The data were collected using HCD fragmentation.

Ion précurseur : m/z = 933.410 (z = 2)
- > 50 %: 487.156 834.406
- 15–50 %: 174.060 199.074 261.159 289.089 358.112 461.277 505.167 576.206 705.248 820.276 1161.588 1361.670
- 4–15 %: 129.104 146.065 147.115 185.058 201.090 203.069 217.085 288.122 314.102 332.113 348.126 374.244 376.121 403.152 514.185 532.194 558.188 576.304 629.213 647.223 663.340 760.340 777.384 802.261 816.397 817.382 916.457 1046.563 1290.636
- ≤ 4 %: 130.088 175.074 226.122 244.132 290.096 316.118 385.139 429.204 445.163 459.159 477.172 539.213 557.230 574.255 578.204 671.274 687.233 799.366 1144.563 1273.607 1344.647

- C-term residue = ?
  Lysine [K].

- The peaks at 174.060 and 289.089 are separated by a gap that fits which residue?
  Delta = 115.029; match: aspartate (D) (residue mass 115.027).

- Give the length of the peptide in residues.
  17 amino acid residues.

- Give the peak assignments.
  147.115 is y1 | 261.159 is y2 | 374.244 is y3 | 461.277 is y4 | 576.304 is y5 | 663.340 is y6 | 777.384 is y7 | 834.406 is y8 | 1046.563 is y10 | 1161.588 is y11 | 1290.636 is y12 | 1361.670 is y13 | 174.060 is b1 | 289.089 is b2 | 376.121 is b3 | 505.167 is b4 | 576.206 is b5 | 705.248 is b6 | 820.276 is b7 | 129.104 is y1-H2O | 130.088 is y1-NH3 | 244.132 is y2-NH3 | 816.397 is y8-H2O | 817.382 is y8-NH3 | 916.457 is y9-NH3 | 1144.563 is y11-NH3 | 1273.607 is y12-NH3 | 1344.647 is y13-NH3 | 358.112 is b3-H2O | 487.156 is b4-H2O | 558.188 is b5-H2O | 687.233 is b6-H2O | 802.261 is b7-H2O | 146.065 is a1 | 348.126 is a3 | 477.172 is a4 | 175.074 is internal DS-CO | 185.058 is internal DS-H2O | 199.074 is internal SE-H2O | 201.090 is internal EA | 203.069 is internal DS | 217.085 is internal SE | 288.122 is internal SEA | 314.102 is internal DSE-H2O | 316.118 is internal AED | 332.113 is internal DSE | 403.152 is internal DSEA | 429.204 is internal AEDL | 445.163 is internal EAED

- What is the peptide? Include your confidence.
  - [Acetyl]-MDSEAEDLVGNSDSLNK, probability 0.99

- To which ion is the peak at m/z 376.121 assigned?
  m/z: 376.121 | Ion: b3 | Description: the first 3 residues (MDS), charge 1+

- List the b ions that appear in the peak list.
  b1, b2, b3, b4, b5, b6 and b7.